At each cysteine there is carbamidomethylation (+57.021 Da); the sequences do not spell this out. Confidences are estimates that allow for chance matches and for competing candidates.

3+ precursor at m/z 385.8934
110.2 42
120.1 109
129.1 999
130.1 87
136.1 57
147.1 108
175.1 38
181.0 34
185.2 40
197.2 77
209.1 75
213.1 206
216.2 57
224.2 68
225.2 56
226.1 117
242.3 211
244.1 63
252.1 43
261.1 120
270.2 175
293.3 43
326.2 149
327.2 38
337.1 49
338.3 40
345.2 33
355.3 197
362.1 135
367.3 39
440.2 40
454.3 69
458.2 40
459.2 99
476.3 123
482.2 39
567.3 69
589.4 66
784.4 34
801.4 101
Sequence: IKLPDLNTNK - 99%
Chemical formula: C51H90N14O16
Error: -6.5 ppm
Intensity explained: 56%
Bonds covered: 7 of 9
Taxon: Prymnesium parvum
Precursor neutral mass: 1154.658 Da
Stretches of unproven order: I1-K2, P4-D5
Peak identities:
- 129.1: y(1)-H2O
- 147.1: y(1)
- 224.2: b(2)-H2O
- 242.3: b(2)
- 261.1: y(2)
- 345.2: y(3)-NH3
- 355.3: b(3)
- 362.1: y(3)
- 459.2: y(4)-NH3
- 476.3: y(4)
- 567.3: b(5)
- 589.4: y(5)
- 784.4: y(7)-NH3
- 801.4: y(7)

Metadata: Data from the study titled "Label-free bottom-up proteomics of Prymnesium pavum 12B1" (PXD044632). Organism: Prymnesium parvum. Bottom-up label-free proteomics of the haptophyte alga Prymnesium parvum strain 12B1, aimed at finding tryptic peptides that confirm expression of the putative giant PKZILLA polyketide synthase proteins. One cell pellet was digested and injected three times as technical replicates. Sample details: strain: 12B1; material: lyophilized cell pellet; extract: tryptic peptides (urea/SDS lysate). The sample was digested using trypsin. Instrument: Orbitrap Fusion, HCD. Fragments were measured at unit resolution, so match them within 0.5 m/z.